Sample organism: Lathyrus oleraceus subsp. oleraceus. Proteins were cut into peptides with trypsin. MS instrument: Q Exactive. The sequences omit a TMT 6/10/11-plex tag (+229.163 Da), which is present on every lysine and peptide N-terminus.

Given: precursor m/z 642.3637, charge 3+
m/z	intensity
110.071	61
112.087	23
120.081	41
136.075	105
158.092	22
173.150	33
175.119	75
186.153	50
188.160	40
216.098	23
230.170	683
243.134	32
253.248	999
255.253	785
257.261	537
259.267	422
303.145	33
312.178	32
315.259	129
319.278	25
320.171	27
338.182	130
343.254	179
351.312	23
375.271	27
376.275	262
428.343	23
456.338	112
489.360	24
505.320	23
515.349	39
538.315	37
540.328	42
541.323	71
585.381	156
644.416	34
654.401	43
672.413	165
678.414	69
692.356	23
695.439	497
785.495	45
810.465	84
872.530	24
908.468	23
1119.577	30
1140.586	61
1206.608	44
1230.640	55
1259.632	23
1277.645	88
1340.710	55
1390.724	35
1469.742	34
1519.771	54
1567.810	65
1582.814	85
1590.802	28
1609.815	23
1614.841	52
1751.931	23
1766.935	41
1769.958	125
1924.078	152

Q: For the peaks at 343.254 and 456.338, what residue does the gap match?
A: It works out to 113.084, which fits leucine or isoleucine (L/I) (residue mass 113.084).

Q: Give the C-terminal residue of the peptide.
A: Residue: lysine (K).

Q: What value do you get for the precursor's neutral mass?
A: Neutral mass = 3 × (m/z − 1.00728) = 1924.069 Da.

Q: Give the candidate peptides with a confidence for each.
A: {"LLESLSQDDYRK": 0.99}

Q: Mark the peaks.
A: 376.275: y1; 695.439: y3; 810.465: y4; 1140.586: y7; 1340.710: y9; 1469.742: y10; 1582.814: y11; 343.254: b1; 456.338: b2; 585.381: b3; 672.413: b4; 785.495: b5; 872.530: b6; 1230.640: b9; 515.349: y2-NH3; 678.414: y3-NH3; 908.468: y5-NH3; 654.401: b4-H2O; 315.259: a1; 428.343: a2; 644.416: a4; 112.087: immonium R-NH3; 136.075: immonium Y; 230.170: tag ion